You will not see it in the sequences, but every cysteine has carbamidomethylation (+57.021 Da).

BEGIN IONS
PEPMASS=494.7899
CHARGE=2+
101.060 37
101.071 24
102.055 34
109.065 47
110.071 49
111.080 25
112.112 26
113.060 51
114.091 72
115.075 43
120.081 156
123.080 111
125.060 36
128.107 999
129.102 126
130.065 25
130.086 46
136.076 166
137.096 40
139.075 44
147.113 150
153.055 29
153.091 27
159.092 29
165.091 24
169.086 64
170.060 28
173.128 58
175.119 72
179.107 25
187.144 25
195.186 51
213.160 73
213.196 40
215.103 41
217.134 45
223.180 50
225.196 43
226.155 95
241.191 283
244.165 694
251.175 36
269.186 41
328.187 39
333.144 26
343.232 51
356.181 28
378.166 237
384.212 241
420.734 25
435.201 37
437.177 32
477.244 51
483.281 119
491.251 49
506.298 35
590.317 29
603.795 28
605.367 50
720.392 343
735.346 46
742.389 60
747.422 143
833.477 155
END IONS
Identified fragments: a1 128.107 | y2 244.165 | y6 720.392 | a2 241.191 | b3 384.212 | internal-DVY 378.166 | imm Y 136.076 | y7 833.477 | y1 147.113 | y1-H2O 129.102 | b4 483.281 | y2-H2O 226.155 | y3 343.232 | y5 605.367 | internal-LDVY 491.251 | y1-NH3 130.086 | internal-DV 215.103 | b2 269.186 | internal-LDV 328.187 | b2-H2O 251.175 | y4 506.298
First choice: [Acetyl]-ILDVYVPK 90%
Calculated monoisotopic mass: 987.5641 Da | Precursor error: +1.2 ppm | Matched intensity: 67% | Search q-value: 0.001 | Precursor neutral mass: 987.565 Da | Stretches of unproven order: none

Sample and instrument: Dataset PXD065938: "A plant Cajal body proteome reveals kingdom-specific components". The sample derives from Nicotiana benthamiana. Sample details: material: leaf nuclear fractions and isolated Cajal bodies; extract: fluorescence-activated sorted nuclei and particles, crosslink reversed; method: label-free, Orbitrap Exploris 480, top20 HCD; pooled peak list. Proteolysis was carried out with trypsin. The software merged each recognised isotope cluster into one peak at charge 1.